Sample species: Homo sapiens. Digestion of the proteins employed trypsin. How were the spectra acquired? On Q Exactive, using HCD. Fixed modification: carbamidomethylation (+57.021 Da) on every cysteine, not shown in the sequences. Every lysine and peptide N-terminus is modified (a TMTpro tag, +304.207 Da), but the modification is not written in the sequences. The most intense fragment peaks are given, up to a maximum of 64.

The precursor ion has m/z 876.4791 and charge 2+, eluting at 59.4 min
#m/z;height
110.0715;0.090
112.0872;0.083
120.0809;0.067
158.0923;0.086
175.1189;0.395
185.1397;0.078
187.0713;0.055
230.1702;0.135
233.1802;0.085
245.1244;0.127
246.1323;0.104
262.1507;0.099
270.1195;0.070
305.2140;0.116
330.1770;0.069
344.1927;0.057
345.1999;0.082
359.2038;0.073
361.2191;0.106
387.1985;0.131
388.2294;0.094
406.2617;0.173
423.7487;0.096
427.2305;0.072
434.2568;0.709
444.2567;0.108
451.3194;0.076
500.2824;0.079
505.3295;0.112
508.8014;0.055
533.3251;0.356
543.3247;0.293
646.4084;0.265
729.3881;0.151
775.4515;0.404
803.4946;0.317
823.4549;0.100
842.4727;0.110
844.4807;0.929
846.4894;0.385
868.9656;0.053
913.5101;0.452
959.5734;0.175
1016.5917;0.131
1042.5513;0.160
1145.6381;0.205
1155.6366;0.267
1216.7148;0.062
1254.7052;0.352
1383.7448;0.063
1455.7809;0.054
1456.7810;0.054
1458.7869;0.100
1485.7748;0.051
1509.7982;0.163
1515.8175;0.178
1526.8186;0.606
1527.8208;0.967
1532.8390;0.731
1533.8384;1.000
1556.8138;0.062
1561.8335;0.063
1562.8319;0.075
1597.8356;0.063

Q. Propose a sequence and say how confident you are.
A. EVLEALGEVM(+15.99)VSR
Match probability: 0.99

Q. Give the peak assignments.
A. 112.0872 immonium R-17, 158.0923 y1-17, 175.1189 y1, 245.1244 y2-17, 262.1507 y2, 305.2140 whole tag, 344.1927 y3-17, 361.2191 y3, 406.2617 a1, 434.2568 b1, 444.2567 y4-64, 505.3295 a2, 533.3251 b2, 543.3247 y5-64, 646.4084 b3, 729.3881 y7-64, 775.4515 b4, 842.4727 y8-64, 844.4807 precursor-64^2, 846.4894 b5, 913.5101 y9-64, 959.5734 b6, 1016.5917 b7, 1042.5513 y10-64, 1145.6381 b8, 1155.6366 y11-64, 1254.7052 y12-64

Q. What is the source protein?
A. ATP-binding cassette sub-family F member 1 (ABCF1, Q8NE71), residues 830 to 842.

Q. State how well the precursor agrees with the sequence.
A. The deviation from the calculated m/z of 876.4803 is -1.3 ppm.

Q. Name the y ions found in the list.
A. y1, y2 and y3.

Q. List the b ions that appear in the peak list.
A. b1, b2, b3, b4, b5, b6, b7 and b8.